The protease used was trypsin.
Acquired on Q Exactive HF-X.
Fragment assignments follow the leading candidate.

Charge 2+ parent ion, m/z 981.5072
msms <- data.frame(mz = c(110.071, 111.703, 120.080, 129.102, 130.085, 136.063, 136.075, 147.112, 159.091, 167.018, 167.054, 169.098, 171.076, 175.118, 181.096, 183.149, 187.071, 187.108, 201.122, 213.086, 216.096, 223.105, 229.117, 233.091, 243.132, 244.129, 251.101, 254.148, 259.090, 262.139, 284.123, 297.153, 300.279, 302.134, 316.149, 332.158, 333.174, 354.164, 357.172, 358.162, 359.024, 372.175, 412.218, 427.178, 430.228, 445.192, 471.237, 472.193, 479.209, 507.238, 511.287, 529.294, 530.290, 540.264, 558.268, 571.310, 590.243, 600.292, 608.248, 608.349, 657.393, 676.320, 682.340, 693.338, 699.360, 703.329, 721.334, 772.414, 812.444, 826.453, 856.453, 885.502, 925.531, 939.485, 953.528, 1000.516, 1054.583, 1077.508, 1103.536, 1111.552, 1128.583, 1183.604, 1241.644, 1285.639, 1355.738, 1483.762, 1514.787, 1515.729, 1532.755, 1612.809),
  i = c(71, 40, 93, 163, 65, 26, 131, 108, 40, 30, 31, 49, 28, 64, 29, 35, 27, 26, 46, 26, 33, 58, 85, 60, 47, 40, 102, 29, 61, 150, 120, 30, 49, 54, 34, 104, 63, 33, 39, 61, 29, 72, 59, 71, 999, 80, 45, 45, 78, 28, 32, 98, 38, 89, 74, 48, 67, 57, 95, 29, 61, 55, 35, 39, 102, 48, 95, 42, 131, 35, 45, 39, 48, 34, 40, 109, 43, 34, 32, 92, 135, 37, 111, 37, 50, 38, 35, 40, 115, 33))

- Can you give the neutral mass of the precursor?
  1961.000 Da; that is (m/z − 1.00728) times 2.

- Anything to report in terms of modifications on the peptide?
  No, there is none to report.

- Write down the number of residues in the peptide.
  Peptide length = 17 residues.

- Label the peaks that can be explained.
  - 129.102: y1-18
- 130.085: y1-17
- 136.075: imm Y
- 147.112: y1
- 169.098: PA internal
- 187.071: AD internal
- 187.108: SV internal
- 201.122: VE-28 internal
- 223.105: a2
- 229.117: VE internal
- 233.091: b2-18
- 243.132: EL internal
- 244.129: y2-18
- 251.101: b2
- 259.090: EE internal
- 262.139: y2
- 284.123: PAD internal
- 316.149: y3-17
- 332.158: b3-18
- 333.174: y3
- 354.164: EEL-18 internal
- 357.172: IQD internal
- 372.175: EEL internal
- 412.218: y4-18
- 430.228: y4
- 445.192: SVEE internal
- 479.209: b4
- 511.287: y5-18
- 529.294: y5
- 590.243: b5-18
- 608.248: b5
- 657.393: y6
- 693.338: a6
- 703.329: b6-18
- 721.334: b6
- 772.414: y7
- 856.453: y15^2
- 885.502: y8
- 1000.516: y9
- 1077.508: b9
- 1111.552: y10-17
- 1128.583: y10
- 1241.644: y11
- 1514.787: b13-18
- 1515.729: b13-17
- 1532.755: b13
- 1612.809: b14-17

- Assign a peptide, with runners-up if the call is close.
  YSVEELIQDLDKVPADK
Confidence: 99%
Alternative assignments: -

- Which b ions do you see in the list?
  b2, b4, b5, b6, b9 and b13.